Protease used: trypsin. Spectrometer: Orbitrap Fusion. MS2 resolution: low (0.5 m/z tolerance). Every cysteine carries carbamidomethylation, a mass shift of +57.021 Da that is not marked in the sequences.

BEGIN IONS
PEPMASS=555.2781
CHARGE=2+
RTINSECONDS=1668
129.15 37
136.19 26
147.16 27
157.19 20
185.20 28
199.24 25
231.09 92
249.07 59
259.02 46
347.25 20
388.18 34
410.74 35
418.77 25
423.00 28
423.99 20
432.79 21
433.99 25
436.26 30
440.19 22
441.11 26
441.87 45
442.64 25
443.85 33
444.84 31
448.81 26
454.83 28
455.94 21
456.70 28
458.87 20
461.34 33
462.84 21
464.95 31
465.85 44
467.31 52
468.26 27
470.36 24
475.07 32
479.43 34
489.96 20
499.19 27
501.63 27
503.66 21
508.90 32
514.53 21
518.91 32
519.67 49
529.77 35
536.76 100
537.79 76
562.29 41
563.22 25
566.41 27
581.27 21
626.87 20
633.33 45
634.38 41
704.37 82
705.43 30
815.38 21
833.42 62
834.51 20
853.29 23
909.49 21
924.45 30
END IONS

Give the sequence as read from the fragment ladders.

The neutral mass is 1108.542 Da for the 2+ precursor at m/z 555.2781.

y series (read from the C-terminus; start 19.018, water plus a proton):
y1 147.16: +128.14 = K/Q
y3 347.25: +200.09 = a gap that could be A + E, or L/I + S, or T + V
y4 461.34: +114.09 = N
y5 562.29: +100.95 = T
y6 633.33: +71.04 = A
y7 704.37: +71.04 = A
y8 833.42: +129.05 = E
The last y ion falls 276.13 short of MH+, which corresponds to a gap that could be E + F, or E + M(+15.99), or L/I + Y

The steps fix <276.13>EAATN<200.09>(K/Q), where a mass stands for residues that they leave open.

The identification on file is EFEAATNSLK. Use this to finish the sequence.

The gap of 276.13 is EF, calculated 276.111.
The gap of 200.09 is SL, calculated 200.116.
Calculated mass 1108.540 Da; observed 1108.542 Da.

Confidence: 99%
Matched peaks: 129.15 is y1-H2O | 147.16 is y1 | 249.07 is a2 | 347.25 is y3 | 388.18 is b3-H2O | 461.34 is y4 | 562.29 is y5 | 633.33 is y6 | 704.37 is y7 | 705.43 is y7 isotope | 815.38 is y8-H2O | 833.42 is y8 | 834.51 is y8 isotope